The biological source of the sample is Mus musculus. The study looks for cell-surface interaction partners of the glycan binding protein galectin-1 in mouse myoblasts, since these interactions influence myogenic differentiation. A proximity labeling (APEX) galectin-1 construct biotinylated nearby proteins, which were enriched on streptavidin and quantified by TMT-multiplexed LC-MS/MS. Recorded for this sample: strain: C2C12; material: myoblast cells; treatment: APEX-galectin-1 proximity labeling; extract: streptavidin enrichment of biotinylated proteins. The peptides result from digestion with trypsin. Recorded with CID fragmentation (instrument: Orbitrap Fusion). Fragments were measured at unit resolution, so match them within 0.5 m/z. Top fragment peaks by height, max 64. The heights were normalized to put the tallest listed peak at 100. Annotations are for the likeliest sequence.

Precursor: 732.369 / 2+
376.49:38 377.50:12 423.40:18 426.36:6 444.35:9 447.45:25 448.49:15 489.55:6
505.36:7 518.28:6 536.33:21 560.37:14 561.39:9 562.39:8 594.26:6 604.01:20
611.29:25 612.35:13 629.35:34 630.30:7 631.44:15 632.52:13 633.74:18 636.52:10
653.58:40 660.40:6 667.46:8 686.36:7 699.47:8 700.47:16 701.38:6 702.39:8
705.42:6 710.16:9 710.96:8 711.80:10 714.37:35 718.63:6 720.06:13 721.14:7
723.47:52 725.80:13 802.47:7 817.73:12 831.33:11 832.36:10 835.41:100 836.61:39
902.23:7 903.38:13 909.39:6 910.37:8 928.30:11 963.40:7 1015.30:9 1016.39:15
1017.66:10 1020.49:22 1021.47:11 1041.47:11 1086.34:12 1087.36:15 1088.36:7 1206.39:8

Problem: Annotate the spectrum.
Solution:
b5	444.35
y4-H2O	518.28
y4	536.33
y11^2	604.01
b7-H2O	611.29
b7-H2O isotope	612.35
b7	629.35
b7 isotope	630.30
y12^2	653.58
y5	667.46
parent-H2O^2	723.47
y7	835.41
y7 isotope	836.61
b10-H2O	910.37
b10	928.30
y8	963.40
y9	1020.49
y9 isotope	1021.47
b11	1041.47

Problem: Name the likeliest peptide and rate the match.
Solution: SAVGEGQPAMLTFR (very high, 99%)

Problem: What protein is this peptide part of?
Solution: Cell adhesion molecule-related/down-regulated by oncogenes (Cdon, Q32MD9), residues 655 to 668.

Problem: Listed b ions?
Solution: b5, b7, b10 and b11.

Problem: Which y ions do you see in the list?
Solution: y4, y5, y7, y8, y9, y11 and y12.

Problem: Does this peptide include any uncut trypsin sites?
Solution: No site was missed.